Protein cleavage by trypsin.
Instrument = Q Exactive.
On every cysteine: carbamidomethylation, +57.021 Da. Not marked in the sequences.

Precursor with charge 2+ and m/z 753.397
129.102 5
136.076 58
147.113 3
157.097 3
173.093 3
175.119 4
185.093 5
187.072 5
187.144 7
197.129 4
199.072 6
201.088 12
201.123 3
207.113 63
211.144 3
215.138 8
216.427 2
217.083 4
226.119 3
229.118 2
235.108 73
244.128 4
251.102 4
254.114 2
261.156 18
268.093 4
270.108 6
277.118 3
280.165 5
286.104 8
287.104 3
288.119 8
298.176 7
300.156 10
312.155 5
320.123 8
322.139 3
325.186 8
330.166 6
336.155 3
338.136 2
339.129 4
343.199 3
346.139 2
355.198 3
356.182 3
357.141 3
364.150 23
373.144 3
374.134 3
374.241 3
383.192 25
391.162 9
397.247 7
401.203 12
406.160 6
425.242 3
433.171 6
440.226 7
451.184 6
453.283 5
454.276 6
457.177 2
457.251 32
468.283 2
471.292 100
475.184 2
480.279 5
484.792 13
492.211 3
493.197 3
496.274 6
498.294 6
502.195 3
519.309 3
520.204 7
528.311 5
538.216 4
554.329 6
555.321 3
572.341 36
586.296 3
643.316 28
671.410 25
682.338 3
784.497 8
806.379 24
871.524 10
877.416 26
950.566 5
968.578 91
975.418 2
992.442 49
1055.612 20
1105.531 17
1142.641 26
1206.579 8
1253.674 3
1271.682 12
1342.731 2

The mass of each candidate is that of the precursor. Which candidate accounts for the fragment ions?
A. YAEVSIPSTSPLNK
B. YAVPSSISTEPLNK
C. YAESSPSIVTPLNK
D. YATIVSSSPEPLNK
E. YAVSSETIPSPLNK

YAESSPSIVTPLNK, labeled C. Number of matched b and y ions: 9 for A, 7 for B, 19 for C, 8 for D and 7 for E.

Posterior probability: 99%
What each peak is: 147.113 (y1), 261.156 (y2), 374.241 (y3), 471.292 (y4), 572.341 (y5), 671.410 (y6), 784.497 (y7), 871.524 (y8), 968.578 (y9), 484.792 (y9²⁺), 1055.612 (y10), 528.311 (y10²⁺), 1142.641 (y11), 1271.682 (y12), 1342.731 (y13), 235.108 (b2), 364.150 (b3), 451.184 (b4), 538.216 (b5), 129.102 (y1-H2O), 244.128 (y2-NH3), 453.283 (y4-H2O), 554.329 (y5-H2O), 950.566 (y9-H2O), 519.309 (y10-H2O²⁺), 1253.674 (y12-H2O), 346.139 (b3-H2O), 433.171 (b4-H2O), 520.204 (b5-H2O), 207.113 (a2), 336.155 (a3), 157.097 (int. SP-CO), 173.093 (int. AE-CO), 185.093 (int. SP), 199.072 (int. ES-H2O), 201.088 (int. AE), 201.123 (int. SI), 211.144 (int. PL), 217.083 (int. ES), 270.108 (int. AES-H2O), 280.165 (int. PSI-H2O), 288.119 (int. AES), 298.176 (int. PSI), 325.186 (int. PLN), 397.247 (int. PSIV), 498.294 (int. PSIVT), 136.076 (imm(Y))
Probably co-isolated: ADLTIDAYGEPANR, 2+, precursor 753.36. Ions: 175.119 (y1), 187.072 (b2), 300.156 (b3), 401.203 (b4), 457.251 (y4), 586.296 (y5), 643.316 (y6), 806.379 (y7), 877.416 (y8), 992.442 (y9), 1105.531 (y10), 1206.579 (y11)